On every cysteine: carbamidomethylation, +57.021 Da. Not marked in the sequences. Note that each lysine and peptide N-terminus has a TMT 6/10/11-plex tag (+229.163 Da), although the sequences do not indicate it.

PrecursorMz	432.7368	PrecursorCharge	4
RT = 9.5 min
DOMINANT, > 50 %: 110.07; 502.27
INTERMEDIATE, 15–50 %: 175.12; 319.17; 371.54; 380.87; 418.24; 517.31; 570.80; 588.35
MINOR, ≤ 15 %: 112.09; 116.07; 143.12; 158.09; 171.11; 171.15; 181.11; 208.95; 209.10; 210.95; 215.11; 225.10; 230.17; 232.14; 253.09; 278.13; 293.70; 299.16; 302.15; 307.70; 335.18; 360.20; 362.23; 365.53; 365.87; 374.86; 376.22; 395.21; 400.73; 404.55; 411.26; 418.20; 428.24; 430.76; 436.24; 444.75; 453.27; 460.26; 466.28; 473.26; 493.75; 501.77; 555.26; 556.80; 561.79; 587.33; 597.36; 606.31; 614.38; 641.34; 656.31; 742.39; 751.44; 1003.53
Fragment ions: {"175.12": "y1", "232.14": "y2", "319.17": "y3", "418.24": "y4", "517.31": "y5", "588.35": "y6", "614.38": "b3", "307.70": "b3 2+", "751.44": "b4", "376.22": "b4 2+", "444.75": "b5 2+", "1003.53": "b6", "502.27": "b6 2+", "335.18": "b6 3+", "570.80": "b7 2+", "380.87": "b7 3+", "606.31": "b8 2+", "404.55": "b8 3+", "158.09": "y1-NH3", "215.11": "y2-NH3", "302.15": "y3-NH3", "597.36": "b3-NH3", "436.24": "b5-NH3 2+", "493.75": "b6-NH3 2+", "561.79": "b7-H2O 2+", "428.24": "precursor-H2O 4+", "143.12": "internal-AV-CO", "171.11": "internal-AV", "181.11": "internal-HA-CO", "209.10": "internal-HA", "225.10": "internal-HD-CO", "253.09": "internal-HD", "110.07": "imm. H", "112.09": "imm. R-NH3", "230.17": "whole tag"}
First choice: RVEHHDHAVVSGR (confidence 99%)
Formula: C70[13C]4H119N26[15N]O21 | Theoretical neutral mass: 1726.9178 Da | Intensity explained: 73% | Backbone bonds with an ion: 10 of 12 | Observed mass: 1726.918 Da | Stretches of unproven order: R1-E3

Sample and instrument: This sample is of Mus musculus origin. Experimental condition: strain: C57BL/6N; sex: male and female mixed in TMT set. Digest: trypsin. Measured on Orbitrap Exploris 240 (HCD).